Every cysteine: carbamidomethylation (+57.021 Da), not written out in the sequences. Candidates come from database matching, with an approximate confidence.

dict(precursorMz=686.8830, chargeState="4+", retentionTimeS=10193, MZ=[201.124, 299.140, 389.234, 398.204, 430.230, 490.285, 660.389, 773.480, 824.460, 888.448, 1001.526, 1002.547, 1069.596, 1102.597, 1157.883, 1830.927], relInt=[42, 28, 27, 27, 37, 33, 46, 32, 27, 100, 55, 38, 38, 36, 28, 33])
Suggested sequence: KAM[Oxidation]LEDIAILTGGTVIAEEIGLTLEK, good, 90%
PTMs: oxidation on M3 | Elemental formula: C121H210N28O41S | Precursor mass error: +3.6 ppm | Matched intensity: 65% | Backbone bonds with an ion: 7 of 25 | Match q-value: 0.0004 | Species: Cupriavidus metallidurans | Neutral mass: 2743.503 Da | Order not fixed by the main ion series: K1-A8, L10-I16, A17-E19, G21-L22, L24-K26
Peaks accounted for:
201.12: internal-TV
389.23: y3
490.29: y4
660.39: y6
773.48: y7
888.45: b8
1001.53: b9
1069.60: y21-H2O++
1102.60: y10

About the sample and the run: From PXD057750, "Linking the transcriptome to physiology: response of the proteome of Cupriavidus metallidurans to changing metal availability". The material is from Cupriavidus metallidurans CH34. Sample conditions: medium: Tris-buffered mineral salt medium with sodium gluconate. For digestion, trypsin was used. Fragment spectra were generated by HCD and measured on Orbitrap Exploris 480.